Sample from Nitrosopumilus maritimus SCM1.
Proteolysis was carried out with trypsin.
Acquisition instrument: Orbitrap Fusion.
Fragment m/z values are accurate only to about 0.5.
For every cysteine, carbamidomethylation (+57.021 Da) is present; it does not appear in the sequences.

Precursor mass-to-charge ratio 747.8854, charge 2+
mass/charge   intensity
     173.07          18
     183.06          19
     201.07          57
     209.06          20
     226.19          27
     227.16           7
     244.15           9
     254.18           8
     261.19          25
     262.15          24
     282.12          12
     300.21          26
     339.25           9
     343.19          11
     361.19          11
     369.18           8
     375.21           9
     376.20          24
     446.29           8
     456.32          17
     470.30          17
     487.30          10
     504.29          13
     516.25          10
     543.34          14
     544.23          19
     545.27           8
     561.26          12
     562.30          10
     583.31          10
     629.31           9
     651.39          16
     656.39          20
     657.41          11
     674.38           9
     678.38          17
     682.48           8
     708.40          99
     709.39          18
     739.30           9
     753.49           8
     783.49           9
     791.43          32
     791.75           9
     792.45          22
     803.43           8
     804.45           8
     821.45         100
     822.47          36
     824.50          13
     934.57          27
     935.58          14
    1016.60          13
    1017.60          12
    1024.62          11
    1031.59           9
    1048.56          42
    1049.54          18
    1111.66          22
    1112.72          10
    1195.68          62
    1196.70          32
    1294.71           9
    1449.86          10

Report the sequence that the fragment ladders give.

Precursor (2+) at m/z 747.8854: neutral mass 1493.756 Da.

y series, reading in from the C-terminus, initial value water plus a proton (19.018):
y2 261.19: +242.17 = perhaps E + L/I, or K/Q + N (order unknown)
y3 376.20: +115.01 = D
y4 504.29: +128.09 = K/Q
y5 651.39: +147.10 = F
y6 708.40: +57.01 = G
y7 821.45: +113.05 = L/I
y8 934.57: +113.12 = L/I
y9 1048.56: +113.99 = N
y10 1195.68: +147.12 = F
y11 1294.71: +99.03 = V
The last y ion falls 200.05 short of MH+, which corresponds to perhaps A + E, or L/I + S, or T + V (order unknown)

b series, read from the N-terminus, beginning at a proton (1.007):
b2 201.07: +200.06 = perhaps A + E, or L/I + S, or T + V (order unknown)
b3 300.21: +99.14 = V
b5 561.26: +261.05 = perhaps C(+57.02) + T, or F + N, or M(+15.99) + N (order unknown)
b6 674.38: +113.12 = L/I

Partial sequence: <gap 200.06>VFNLLGF(K/Q)D<gap 242.17>. L is written for L/I.

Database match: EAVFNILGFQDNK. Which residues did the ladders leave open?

EA weighs 200.080, for the gap of 200.06.
NK weighs 242.138, for the gap of 242.17.
Whole peptide: calculated 1493.751 Da, measured 1493.756.

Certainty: confident, 99%
Peak assignments: 173.07 -> a2+, 183.06 -> b2-H2O+, 201.07 -> b2+, 244.15 -> y2-NH3+, 261.19 -> y2+, 282.12 -> b3-H2O+, 300.21 -> b3+, 376.20 -> y3+, 504.29 -> y4+, 543.34 -> b5-H2O+, 544.23 -> b5-NH3+, 545.27 -> b5-NH3+ 13C, 561.26 -> b5+, 651.39 -> y5+, 656.39 -> b6-H2O+, 674.38 -> b6+, 708.40 -> y6+, 709.39 -> y6+ 13C, 803.43 -> y7-H2O+, 804.45 -> y7-NH3+, 821.45 -> y7+, 822.47 -> y7+ 13C, 934.57 -> y8+, 935.58 -> y8+ 13C, 1031.59 -> y9-NH3+, 1048.56 -> y9+, 1049.54 -> y9+ 13C, 1195.68 -> y10+, 1196.70 -> y10+ 13C, 1294.71 -> y11+